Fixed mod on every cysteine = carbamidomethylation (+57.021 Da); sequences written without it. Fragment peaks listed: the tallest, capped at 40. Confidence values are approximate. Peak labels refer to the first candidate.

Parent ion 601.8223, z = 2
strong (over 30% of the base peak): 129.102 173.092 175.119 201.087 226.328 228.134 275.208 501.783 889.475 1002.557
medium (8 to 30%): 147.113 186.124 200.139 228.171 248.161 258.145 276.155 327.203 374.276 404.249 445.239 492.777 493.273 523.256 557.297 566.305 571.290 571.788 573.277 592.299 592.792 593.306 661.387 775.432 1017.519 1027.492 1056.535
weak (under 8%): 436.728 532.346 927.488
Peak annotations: 147.113 -> y1 +K, 276.155 -> y2 +E, 404.249 -> y3 +K, 532.346 -> y4 +K, 661.387 -> y5 +E, 775.432 -> y6 +N, 889.475 -> y7 +N, 445.239 -> y7 2+, 1002.557 -> y8 +L, 501.783 -> y8 2+, 566.305 -> y9 2+ +E, 201.087 -> b2 +AE, 927.488 -> b8, 1056.535 -> b9 +E, 129.102 -> y1-H2O, 258.145 -> y2-H2O, 436.728 -> y7-NH3 2+, 492.777 -> y8-H2O 2+, 493.273 -> y8-NH3 2+, 557.297 -> y9-H2O 2+, 173.092 -> a2, 593.306 -> p-NH3 2+, 200.139 -> internal LN-CO, 228.134 -> internal LN
Candidate: AELNNEKKEK - near certain, 99%
Calculated monoisotopic mass: 1201.6303 Da
Mass error: -0.2 ppm
Share of listed intensity explained: 66%
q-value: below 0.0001
Taxon: Rattus norvegicus
Measured neutral mass: 1201.630 Da

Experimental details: Sample organism: Rattus norvegicus. The study asks how androgen deprivation by orchiectomy changes the visual cortex proteome of male Brown Norway rats. It also tests whether brain-targeted estradiol delivery from DHED prodrug eye drops reverses these changes. The discovery comparison is intact (naive) versus orchiectomized rats, n=5 each; a second set compares orchiectomized rats given DHED or vehicle eye drops for 21 days. Sample conditions: strain: Brown Norway; material: visual cortex. Enzymatic digestion was performed using trypsin. The instrument in this experiment was Orbitrap Exploris 480.